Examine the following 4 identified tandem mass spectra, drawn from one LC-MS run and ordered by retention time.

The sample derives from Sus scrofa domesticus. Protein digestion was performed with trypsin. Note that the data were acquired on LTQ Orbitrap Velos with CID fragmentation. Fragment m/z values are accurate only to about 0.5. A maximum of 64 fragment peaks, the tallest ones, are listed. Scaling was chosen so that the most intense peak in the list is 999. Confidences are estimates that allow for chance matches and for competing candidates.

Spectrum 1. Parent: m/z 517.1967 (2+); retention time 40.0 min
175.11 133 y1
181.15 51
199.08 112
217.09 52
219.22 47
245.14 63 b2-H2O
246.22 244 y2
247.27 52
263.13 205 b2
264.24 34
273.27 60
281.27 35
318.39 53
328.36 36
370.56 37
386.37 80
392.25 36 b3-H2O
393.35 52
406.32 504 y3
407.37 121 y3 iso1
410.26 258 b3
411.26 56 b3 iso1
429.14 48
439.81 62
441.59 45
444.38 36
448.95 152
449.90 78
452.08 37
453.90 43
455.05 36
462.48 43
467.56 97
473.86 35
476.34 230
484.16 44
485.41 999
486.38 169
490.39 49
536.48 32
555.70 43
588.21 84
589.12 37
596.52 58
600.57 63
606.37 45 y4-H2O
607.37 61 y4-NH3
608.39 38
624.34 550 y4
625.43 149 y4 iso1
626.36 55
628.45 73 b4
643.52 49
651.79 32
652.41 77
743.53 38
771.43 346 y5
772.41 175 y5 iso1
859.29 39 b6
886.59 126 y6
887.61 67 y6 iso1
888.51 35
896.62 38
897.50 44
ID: M[Oxidation]DFW[Dioxidation]C[Carbamidomethyl]AR
Certainty: fairly high, 90%
Other possibilities: none found
Modifications: oxidation on M1, dioxidation on W4 and carbamidomethylation on C5 | Precursor neutral mass: 1032.379 Da | Residues whose order the peaks leave open: none

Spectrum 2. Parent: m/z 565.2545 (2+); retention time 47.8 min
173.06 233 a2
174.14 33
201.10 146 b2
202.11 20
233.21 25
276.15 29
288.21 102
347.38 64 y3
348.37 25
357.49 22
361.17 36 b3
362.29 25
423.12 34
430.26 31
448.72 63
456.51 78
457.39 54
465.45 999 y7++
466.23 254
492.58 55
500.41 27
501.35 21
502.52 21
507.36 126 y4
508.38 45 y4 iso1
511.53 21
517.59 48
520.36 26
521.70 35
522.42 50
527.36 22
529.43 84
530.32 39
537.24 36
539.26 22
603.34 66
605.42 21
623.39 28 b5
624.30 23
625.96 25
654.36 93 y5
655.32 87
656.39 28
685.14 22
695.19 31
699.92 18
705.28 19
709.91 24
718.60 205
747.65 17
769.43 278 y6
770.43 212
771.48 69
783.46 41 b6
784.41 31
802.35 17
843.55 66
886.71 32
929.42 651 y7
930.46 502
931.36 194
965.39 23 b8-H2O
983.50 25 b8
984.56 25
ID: SLC[Carbamidomethyl]DFC[Carbamidomethyl]SLK
Certainty: high, 99%
Other possibilities: none found
Modifications: carbamidomethylation on C3 and carbamidomethylation on C6 | Precursor neutral mass: 1128.494 Da | Residues whose order the peaks leave open: S1-L2, S7-L8

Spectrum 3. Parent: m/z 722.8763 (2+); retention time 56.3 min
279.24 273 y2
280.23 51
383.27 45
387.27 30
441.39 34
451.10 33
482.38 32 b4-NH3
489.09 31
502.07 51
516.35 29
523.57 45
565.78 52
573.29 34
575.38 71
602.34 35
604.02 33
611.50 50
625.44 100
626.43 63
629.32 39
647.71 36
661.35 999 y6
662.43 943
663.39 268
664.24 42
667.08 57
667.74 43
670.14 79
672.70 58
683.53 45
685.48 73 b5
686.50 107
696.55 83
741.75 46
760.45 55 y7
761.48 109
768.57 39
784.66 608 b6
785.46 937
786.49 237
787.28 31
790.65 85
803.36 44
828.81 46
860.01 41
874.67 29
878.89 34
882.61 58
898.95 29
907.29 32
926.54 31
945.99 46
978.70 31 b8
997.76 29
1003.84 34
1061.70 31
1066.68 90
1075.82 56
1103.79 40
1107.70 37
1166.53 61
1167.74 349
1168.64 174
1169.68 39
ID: KIQEWVPPSTPY
Certainty: high, 99%
Other possibilities: none found
Modifications: none | Precursor neutral mass: 1443.738 Da | Residues whose order the peaks leave open: K1-W5, S9-T10, P11-Y12

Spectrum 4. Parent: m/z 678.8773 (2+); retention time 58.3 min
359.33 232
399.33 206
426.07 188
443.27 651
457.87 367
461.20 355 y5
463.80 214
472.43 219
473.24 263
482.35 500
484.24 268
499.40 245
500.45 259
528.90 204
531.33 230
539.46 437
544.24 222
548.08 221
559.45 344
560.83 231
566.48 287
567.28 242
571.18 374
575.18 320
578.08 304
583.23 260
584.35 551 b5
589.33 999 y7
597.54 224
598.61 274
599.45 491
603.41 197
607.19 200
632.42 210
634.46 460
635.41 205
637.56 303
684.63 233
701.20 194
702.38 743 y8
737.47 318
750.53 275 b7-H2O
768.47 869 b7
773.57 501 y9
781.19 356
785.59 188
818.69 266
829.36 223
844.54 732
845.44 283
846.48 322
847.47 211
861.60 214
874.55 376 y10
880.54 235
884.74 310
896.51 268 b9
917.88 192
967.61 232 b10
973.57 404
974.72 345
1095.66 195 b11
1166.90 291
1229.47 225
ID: IQQLTALGAAQATA
Certainty: high, 99%
Other possibilities: none found
Modifications: none | Precursor neutral mass: 1355.740 Da | Residues whose order the peaks leave open: I1-L4, G8-A9, A12-A14